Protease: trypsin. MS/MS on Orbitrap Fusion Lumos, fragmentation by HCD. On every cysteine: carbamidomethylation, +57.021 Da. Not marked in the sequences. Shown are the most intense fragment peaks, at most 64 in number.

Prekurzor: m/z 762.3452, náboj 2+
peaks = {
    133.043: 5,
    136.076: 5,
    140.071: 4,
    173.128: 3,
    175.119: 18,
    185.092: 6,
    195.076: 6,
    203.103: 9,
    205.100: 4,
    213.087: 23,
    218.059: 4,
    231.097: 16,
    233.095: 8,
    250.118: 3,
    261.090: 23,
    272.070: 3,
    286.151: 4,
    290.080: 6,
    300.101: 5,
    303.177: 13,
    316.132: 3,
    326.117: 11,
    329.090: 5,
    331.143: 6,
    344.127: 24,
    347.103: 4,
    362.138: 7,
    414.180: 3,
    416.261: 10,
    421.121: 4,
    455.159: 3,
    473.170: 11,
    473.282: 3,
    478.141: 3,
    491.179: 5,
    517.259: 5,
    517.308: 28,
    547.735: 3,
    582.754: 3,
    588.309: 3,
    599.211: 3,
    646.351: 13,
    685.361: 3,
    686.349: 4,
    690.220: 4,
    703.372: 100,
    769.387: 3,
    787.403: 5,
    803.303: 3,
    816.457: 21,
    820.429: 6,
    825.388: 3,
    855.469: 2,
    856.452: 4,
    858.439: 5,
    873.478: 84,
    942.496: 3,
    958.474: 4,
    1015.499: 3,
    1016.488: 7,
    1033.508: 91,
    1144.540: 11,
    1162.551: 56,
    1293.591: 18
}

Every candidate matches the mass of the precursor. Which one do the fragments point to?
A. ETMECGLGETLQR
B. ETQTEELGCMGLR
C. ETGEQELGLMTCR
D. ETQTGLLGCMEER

It's A: ETMECGLGETLQR. Tally of matched b and y ions: 15 for A, 3 for B, 3 for C and 3 for D.

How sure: almost certain, 99%
Explained peaks: y6 = 703.372; y9 = 1033.508; y8 = 873.478; y10 = 1162.551; y4 = 517.308; b3-H2O = 344.127; b2-H2O = 213.087; internal ME = 261.090; y7 = 816.457; y11 = 1293.591; y1 = 175.119; b2 = 231.097; y5 = 646.351; y2 = 303.177; b4-H2O = 473.170; y10-H2O = 1144.540; y3 = 416.261; a2 = 203.103; internal TM = 233.095; b3 = 362.138; y9-NH3 = 1016.488; internal CGL = 331.143; internal EC = 290.080; imm. C(cam) = 133.043; y9++ = 517.259; internal ECG-H2O = 329.090; b4 = 491.179; internal MEC = 421.121; y2-NH3 = 286.151; internal CG = 218.059; y8-NH3 = 856.452; internal TM-CO = 205.100; b6-H2O = 690.220; y6-NH3 = 686.349; internal ECG = 347.103; internal EC-H2O = 272.070; y6-H2O = 685.361; internal MECG = 478.141; y9-H2O = 1015.499; b7-H2O = 803.303; y8-H2O = 855.469
Probable co-eluting peptide: ADRDESSPYAAM(ox)LAAQDVAQR [z=3] - y4 = 473.282; y5 = 588.309; y7 = 787.403; y8 = 858.439